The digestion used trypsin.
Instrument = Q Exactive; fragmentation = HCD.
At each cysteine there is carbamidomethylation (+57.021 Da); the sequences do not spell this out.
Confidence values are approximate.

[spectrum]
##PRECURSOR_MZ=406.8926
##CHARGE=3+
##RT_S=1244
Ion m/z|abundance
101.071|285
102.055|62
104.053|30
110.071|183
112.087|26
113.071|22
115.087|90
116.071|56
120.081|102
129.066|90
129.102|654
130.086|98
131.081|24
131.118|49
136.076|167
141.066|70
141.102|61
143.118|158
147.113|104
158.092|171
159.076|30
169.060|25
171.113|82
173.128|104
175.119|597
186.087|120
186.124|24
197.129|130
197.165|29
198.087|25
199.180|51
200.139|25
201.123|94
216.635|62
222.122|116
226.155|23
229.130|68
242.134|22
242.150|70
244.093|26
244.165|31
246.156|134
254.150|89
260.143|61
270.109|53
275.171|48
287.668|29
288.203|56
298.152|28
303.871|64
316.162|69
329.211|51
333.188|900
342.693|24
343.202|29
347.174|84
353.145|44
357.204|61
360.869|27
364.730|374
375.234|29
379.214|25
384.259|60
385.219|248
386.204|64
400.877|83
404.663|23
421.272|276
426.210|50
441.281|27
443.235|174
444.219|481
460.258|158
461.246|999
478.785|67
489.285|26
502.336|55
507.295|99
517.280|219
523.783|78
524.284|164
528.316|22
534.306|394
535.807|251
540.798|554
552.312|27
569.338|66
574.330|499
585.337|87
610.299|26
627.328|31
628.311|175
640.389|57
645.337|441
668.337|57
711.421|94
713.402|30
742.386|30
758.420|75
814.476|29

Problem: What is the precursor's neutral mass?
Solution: 1217.656 Da, calculated as (m/z − 1.00728) × 3.

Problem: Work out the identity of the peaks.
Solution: y1 +R (175.119); y2 +A (246.156); y3 +S (333.188); y4 +Q (461.246); y5 +L (574.330); y5++ (287.668); b2 +KM (260.143); b3 +S (347.174); b4 +L (460.258); b5 +G (517.280); b6 +Q (645.337); b7 +L (758.420); y1-NH3 (158.092); y2-NH3 (229.130); y3-NH3 (316.162); y4-NH3 (444.219); y6-H2O++ (342.693); y7-NH3 (742.386); b2-H2O (242.134); b4-NH3 (443.235); b4-NH3++ (222.122); b6-H2O (627.328); b6-NH3 (628.311); a5 (489.285); int(SA-CO) (131.081); int(SA-H2O) (141.066); int(LG-CO) (143.118); int(SA) (159.076); int(LG) (171.113); int(SL-CO) (173.128); int(GQ) (186.087); int(SL) (201.123); int(QL) (242.150); int(SLGQ) (386.204); imm(Q) (101.071); imm(M) (104.053); imm(R-NH3) (112.087)

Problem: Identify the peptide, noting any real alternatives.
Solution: KMSLGQLQSAR
Posterior probability: 99%
Alternatives: none

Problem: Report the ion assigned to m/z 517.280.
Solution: m/z: 517.280 | Ion: b5 | Description: the first 5 residues (KMSLG), charge 1+

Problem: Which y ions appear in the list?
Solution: y1, y2, y3, y4 and y5.

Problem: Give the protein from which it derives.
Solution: LIM and cysteine-rich domains protein 1 (LMCD1, Q9NZU5), residues 14 to 24.

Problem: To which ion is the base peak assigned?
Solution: That peak, m/z 461.246, is y4: the last 4 residues (QSAR), charge 1+.